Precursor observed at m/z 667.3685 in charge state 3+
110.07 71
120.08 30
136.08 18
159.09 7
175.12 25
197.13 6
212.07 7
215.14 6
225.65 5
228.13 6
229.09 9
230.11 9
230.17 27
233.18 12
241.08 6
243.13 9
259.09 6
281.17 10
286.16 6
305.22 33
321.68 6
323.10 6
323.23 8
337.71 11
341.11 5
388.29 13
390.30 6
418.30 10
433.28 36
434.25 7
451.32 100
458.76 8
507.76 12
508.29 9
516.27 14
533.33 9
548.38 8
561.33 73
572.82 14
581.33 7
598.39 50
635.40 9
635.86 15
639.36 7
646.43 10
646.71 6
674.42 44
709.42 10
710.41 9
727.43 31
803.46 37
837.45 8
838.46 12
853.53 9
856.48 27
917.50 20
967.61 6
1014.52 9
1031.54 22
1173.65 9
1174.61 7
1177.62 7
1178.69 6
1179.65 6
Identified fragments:
m/z 451.32: y1 +K(+304.21)
m/z 598.39: y2 +F
m/z 727.43: y3 +E
m/z 856.48: y4 +E
m/z 433.28: b1 +(+304.21)-Q
m/z 561.33: b2 +Q
m/z 674.42: b3 +L
m/z 803.46: b4 +E
m/z 917.50: b5 +N
m/z 1031.54: b6 +N
m/z 709.42: y3-H2O
m/z 838.46: y4-H2O
m/z 1014.52: b6-NH3
m/z 533.33: a2
m/z 646.43: a3
m/z 215.14: internal LE-CO
m/z 228.13: internal NL
m/z 229.09: internal NN
m/z 241.08: internal EE-H2O
m/z 243.13: internal LE
m/z 259.09: internal EE
m/z 120.08: imm(F)
m/z 305.22: tag ion
Likeliest peptide: (+304.21)-QQLENNLEEFK(+304.21) (99%)
Modifications: a TMTpro tag on the N-terminus and a TMTpro tag on K11
Monoisotopic mass: 1999.0872 Da
Precursor mass error: -1.7 ppm
Bond coverage: 10 of 10
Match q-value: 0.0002
Organism: Homo sapiens
Measured neutral mass: 1999.084 Da
Stretches of unproven order: none

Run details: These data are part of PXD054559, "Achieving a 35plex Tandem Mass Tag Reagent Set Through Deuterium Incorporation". Species sampled: Homo sapiens. Conditions of this sample: material: cells. The peptides come from proteins digested with trypsin. These are HCD spectra.